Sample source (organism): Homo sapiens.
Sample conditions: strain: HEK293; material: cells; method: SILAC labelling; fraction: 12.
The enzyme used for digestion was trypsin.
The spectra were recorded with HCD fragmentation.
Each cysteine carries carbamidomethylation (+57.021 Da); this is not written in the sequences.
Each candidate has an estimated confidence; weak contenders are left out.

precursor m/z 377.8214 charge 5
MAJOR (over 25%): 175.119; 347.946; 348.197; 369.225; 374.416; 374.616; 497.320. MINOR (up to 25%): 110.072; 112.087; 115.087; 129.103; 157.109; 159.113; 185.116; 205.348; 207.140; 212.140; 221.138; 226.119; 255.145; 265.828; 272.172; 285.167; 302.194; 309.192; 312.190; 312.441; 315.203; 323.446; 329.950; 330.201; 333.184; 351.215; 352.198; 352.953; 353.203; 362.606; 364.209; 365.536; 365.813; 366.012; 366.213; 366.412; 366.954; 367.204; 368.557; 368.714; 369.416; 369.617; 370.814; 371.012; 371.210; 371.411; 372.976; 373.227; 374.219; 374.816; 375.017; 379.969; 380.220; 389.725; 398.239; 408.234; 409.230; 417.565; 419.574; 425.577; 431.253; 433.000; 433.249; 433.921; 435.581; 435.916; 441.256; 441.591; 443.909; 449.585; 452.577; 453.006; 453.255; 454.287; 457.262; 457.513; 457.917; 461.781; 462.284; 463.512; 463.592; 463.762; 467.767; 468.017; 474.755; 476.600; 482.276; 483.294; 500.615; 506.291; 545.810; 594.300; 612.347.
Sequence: RQRPTRPPRQDKPPR (99%)
PTMs: none | Formula: C79H137N33O21 | Theoretical neutral mass: 1884.0667 Da | Error: +2.1 ppm | Protein match: Protein PRRC2C (PRRC2C, Q9Y520) | Position in protein: 1422-1436 | Precursor neutral mass: 1884.071 Da
Peak identities:
ion	m/z
y1	175.119
y2	272.172
y3	369.225
y3^2+	185.116
y4	497.320
y5	612.347
y9^2+	545.810
y9^3+	364.209
y12^3+	482.276
b2	285.167
b3^2+	221.138
b6^2+	398.239
b6^3+	265.828
b11^3+	463.592
b12^3+	506.291
y1-H2O	157.109
y2-NH3	255.145
y3-H2O	351.215
y3-NH3	352.198
b6-NH3^2+	389.725
precursor-H2O^5+	374.219
precursor-NH3^5+	374.416
PPRQD internal	594.300
imm R-NH3	112.087
precursor-NH3^5+ isotope	374.616
precursor-NH3^5+ 2nd isotope	374.816
precursor-NH3^5+ 3rd isotope	375.017